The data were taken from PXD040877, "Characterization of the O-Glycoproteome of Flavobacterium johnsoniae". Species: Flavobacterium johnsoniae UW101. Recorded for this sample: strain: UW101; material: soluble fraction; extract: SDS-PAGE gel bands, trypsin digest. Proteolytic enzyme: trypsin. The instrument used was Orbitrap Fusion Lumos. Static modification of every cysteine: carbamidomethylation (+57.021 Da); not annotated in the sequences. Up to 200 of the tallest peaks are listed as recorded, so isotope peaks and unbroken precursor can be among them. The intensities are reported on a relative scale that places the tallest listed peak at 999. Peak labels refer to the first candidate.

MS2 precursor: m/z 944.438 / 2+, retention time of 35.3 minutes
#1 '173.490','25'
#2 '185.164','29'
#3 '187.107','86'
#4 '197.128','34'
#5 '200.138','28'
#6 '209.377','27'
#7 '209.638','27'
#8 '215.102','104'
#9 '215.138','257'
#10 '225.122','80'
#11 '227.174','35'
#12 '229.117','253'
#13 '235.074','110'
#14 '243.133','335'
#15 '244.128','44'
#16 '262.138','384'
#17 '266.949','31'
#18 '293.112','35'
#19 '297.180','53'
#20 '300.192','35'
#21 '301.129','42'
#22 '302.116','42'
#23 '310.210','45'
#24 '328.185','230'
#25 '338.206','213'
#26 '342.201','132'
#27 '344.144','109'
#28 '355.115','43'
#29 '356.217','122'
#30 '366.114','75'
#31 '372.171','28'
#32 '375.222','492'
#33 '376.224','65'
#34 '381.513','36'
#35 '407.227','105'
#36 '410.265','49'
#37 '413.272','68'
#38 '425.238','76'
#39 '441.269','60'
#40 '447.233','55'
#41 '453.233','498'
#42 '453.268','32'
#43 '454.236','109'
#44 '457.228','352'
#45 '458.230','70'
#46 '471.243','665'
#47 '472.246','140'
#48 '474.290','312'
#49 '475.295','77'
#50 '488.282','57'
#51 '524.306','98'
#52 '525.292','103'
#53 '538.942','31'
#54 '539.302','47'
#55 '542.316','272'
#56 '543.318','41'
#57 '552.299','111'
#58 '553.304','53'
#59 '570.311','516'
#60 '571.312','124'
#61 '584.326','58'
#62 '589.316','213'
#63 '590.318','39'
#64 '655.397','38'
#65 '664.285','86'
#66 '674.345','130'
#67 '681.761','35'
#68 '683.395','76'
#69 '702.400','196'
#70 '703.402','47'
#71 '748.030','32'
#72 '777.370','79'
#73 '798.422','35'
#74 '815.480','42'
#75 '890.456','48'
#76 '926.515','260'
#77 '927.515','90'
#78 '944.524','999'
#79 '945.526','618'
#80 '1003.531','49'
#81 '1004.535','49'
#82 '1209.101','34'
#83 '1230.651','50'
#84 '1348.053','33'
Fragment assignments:
235.074 b2+
664.285 y5+
777.370 y6+
366.114 b3+
447.233 y3+
1230.651 y10+
1003.531 y8+
1004.535 y8+ 13C
890.456 y7+
302.116 b3-CH4SO+
Best match: M[+15.9949]SMYENIIILCGHYK (85%); or MSM[+15.9949]YENIIILCGHYK (5%)
Modified residues: oxidation on M1; Calculated mass: 1886.8729 Da; Bond coverage: 8 of 14; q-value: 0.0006; Neutral mass: 1886.861 Da; Residues the ladder does not order: M1-S2, Y4-E5, N6-I7, C11-G12, H13-K15